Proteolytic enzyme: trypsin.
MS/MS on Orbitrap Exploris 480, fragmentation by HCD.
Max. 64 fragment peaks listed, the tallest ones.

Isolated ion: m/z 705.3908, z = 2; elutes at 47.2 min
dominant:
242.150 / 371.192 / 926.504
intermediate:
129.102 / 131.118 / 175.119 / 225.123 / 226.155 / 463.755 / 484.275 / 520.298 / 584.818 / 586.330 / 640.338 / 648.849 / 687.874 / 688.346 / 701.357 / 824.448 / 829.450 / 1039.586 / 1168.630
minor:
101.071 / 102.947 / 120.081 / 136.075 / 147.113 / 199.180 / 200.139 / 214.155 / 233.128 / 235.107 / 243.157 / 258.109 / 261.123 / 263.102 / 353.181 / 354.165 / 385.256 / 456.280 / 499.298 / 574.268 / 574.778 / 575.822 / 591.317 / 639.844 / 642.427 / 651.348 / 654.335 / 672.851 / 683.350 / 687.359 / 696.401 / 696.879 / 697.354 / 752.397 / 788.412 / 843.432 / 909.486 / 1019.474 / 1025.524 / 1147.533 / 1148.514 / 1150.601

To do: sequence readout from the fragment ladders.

Precursor m/z 705.3908 at 2+ works out to 1408.767 Da neutral mass.

y series, reading in from the C-terminus, initial value water plus a proton (19.018):
y1 175.119: +156.101 = R
y3 385.256: +210.137 = maybe L/I + P; order not shown
y4 499.298: +114.042 = N
y5 586.330: +87.032 = S
y6 701.357: +115.027 = possibly D
y7 829.450: +128.093 = K
y8 926.504: +97.054 = P
y9 1039.586: +113.082 = L/I
y10 1168.630: +129.044 = E
MH+ - last y ion: 241.14 = maybe L/I + Q; order not shown

b ions: N-terminus first, starting mass one proton (1.007):
b2 242.150: +241.143 = maybe L/I + Q; order not shown
b3 371.192: +129.042 = E
b4 484.275: +113.083 = L/I
b? 824.448: +340.173 = an unresolved gap
b? 1025.524: +201.076 = maybe N + S; order not shown
Step from the last b ion to MH+ less water: 366.24 = an unresolved gap

These steps get as far as <241.143>ELPK<115.027>SN<210.137>R, leaving the gaps open. Mass does not tell L from I, so L stands for either.

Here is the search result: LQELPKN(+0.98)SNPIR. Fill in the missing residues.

241.143 Da is LQ, whose residues add up to 241.143.
115.027 Da is N(+0.98), whose residues add up to 115.027.
210.137 Da is PI, whose residues add up to 210.137.
The whole peptide comes to 1408.767 Da, against 1408.767 measured.

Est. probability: 99%
Identified fragments: 175.119 = y1; 385.256 = y3; 499.298 = y4; 586.330 = y5; 701.357 = y6; 829.450 = y7; 926.504 = y8; 463.755 = y8²⁺; 1039.586 = y9; 520.298 = y9²⁺; 1168.630 = y10; 584.818 = y10²⁺; 648.849 = y11²⁺; 242.150 = b2; 371.192 = b3; 484.275 = b4; 824.448 = b7; 1025.524 = b9; 683.350 = y6-H2O; 909.486 = y8-NH3; 639.844 = y11-H2O²⁺; 640.338 = y11-NH3²⁺; 225.123 = b2-NH3; 353.181 = b3-H2O; 354.165 = b3-NH3; 214.155 = a2; 456.280 = a4; 696.879 = prec-NH3²⁺; 226.155 = int(PK); 258.109 = int(QE); 101.071 = immonium Q